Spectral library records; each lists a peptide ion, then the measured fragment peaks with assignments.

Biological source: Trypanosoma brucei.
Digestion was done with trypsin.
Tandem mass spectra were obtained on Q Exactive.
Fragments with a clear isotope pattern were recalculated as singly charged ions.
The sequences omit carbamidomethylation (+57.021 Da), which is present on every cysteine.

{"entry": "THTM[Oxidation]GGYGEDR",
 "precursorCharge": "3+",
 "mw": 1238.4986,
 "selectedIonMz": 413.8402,
 "peak_list": [[101.072,7.45],[102.056,22.96,"E immonium"],[110.072,100.00,"H immonium"],[129.103,84.18],[130.087,35.84],[133.043,9.79],[134.994,9.41],[136.076,93.75,"Y immonium"],[147.113,30.49],[158.092,9.95,"y1-17"],[159.077,8.22],[166.061,6.74],[167.093,7.75],[175.119,61.33,"y1"],[183.113,7.09],[185.092,6.54],[218.150,11.16],[226.155,8.69],[235.119,11.82],[239.115,13.21,"b2"],[240.613,9.39],[246.127,7.97],[251.150,15.82],[273.119,14.40,"y2-17"],[290.146,37.06,"y2"],[298.097,13.10],[321.837,6.48],[327.687,8.10],[340.163,6.51,"b3"],[374.169,11.08],[387.213,10.67],[391.194,29.32],[391.737,7.00],[397.875,6.47],[400.230,6.50],[401.184,6.59],[419.188,8.54,"y3"],[424.269,8.56],[426.157,7.48],[476.210,81.93,"y4"],[494.275,8.58],[497.190,18.20],[501.256,8.42],[504.279,10.96],[509.248,22.61],[519.229,6.57],[537.244,20.85,"b6-64"],[557.797,9.32],[583.226,7.16,"b6-18"],[601.241,20.08,"b6"],[610.276,18.58],[617.287,10.68],[628.325,15.81],[639.273,23.95,"y5"],[816.354,19.12],[879.369,19.52],[907.364,32.40],[975.489,8.09],[981.504,11.19],[981.514,15.95],[993.506,23.57],[1011.516,12.63],[1079.597,44.75],[1238.596,13.82]]}
Match probability: 99%

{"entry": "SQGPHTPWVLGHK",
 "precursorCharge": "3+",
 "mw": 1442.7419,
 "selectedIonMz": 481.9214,
 "peak_list": [[102.056,9.07],[105.066,88.09],[110.072,80.22,"H immonium"],[120.081,54.59],[129.103,44.70,"y1-18"],[130.065,24.40],[130.086,20.64,"y1-17"],[136.076,39.89],[147.113,30.27,"y1"],[156.077,11.41],[157.134,9.21],[159.092,21.77,"W immonium"],[164.034,9.19],[167.093,10.42,"internal-GH-28"],[173.129,14.36],[175.120,20.04],[181.061,36.01],[191.118,13.77],[195.088,27.15,"internal-GH"],[199.072,13.33,"b2-17"],[216.098,49.02,"b2"],[239.114,16.66,"internal-HT"],[249.160,9.90],[254.150,12.72],[266.162,15.11,"y2-18"],[274.130,27.88],[284.140,10.52,"internal-PW"],[284.171,23.91,"y2"],[292.141,15.93,"internal-GPH"],[308.172,15.70,"internal-LGH"],[341.193,39.38,"y3"],[375.176,10.57],[390.209,9.69],[393.189,25.05,"internal-GPHT"],[406.214,9.97],[436.268,9.61,"y4-18"],[447.232,27.25],[454.278,69.04,"y4"],[553.347,48.95,"y5"],[560.316,14.71],[563.256,14.14],[584.291,20.45],[605.826,9.31,"y11-18^2"],[631.349,9.85],[661.365,22.18],[690.368,9.89],[698.333,24.73],[708.365,17.05],[739.428,15.48,"y6"],[745.397,16.02],[836.479,100.00,"y7"],[845.402,11.41],[863.412,15.09,"a8"],[891.413,17.58,"b8"],[937.528,20.17,"y8"],[942.492,11.77],[1011.501,39.04],[1056.575,55.81,"y9-18"],[1074.582,11.48,"y9"],[1174.561,47.80],[1193.622,16.15],[1214.538,26.12],[1228.661,30.74,"y11"],[1327.619,10.88]]}
Match probability: 99%

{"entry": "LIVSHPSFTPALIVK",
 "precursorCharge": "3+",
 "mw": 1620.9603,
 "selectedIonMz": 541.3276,
 "peak_list": [[101.072,7.55],[110.072,67.53,"H immonium"],[120.081,45.00,"F immonium"],[129.103,39.38,"y1-18"],[130.087,15.19,"y1-17"],[136.076,29.37],[143.118,7.33],[147.113,29.22,"y1"],[157.097,13.71],[169.097,8.46,"internal-PA"],[169.134,9.06],[173.129,17.81],[175.119,25.88],[183.150,13.85],[199.181,100.00,"a2"],[201.124,11.28],[205.065,7.48],[205.101,13.84],[211.144,7.71],[225.099,16.65,"internal-SH"],[227.176,24.30,"b2"],[235.121,7.29,"internal-HP"],[240.135,8.62],[246.181,17.44,"y2"],[262.087,8.44],[262.169,7.86],[282.182,10.92,"internal-PAL"],[287.085,10.01],[288.146,8.64],[304.112,6.68],[306.157,30.74,"internal-VSH-18"],[324.167,32.06,"internal-VSH"],[395.266,8.23,"b4-18"],[415.146,20.21],[425.128,30.10],[430.278,7.60],[492.261,6.54],[501.315,12.93],[508.312,7.42],[530.307,8.42],[536.825,8.26,"y10^2"],[572.354,29.91],[603.323,13.37],[640.440,25.85,"y6"],[712.367,12.29],[718.454,8.72],[719.456,17.69],[734.396,15.55],[768.477,11.80],[825.456,7.32],[827.464,9.19],[847.478,17.25],[904.602,12.38],[924.464,6.41],[975.594,7.32,"y9"],[1037.543,24.17],[1065.448,9.99],[1072.642,83.89,"y10"],[1150.624,12.49,"b11"],[1191.692,13.33,"y11-18"],[1209.700,12.26,"y11"],[1391.770,9.67],[1395.799,22.83,"y13"],[1601.915,12.57]]}
Match probability: 99%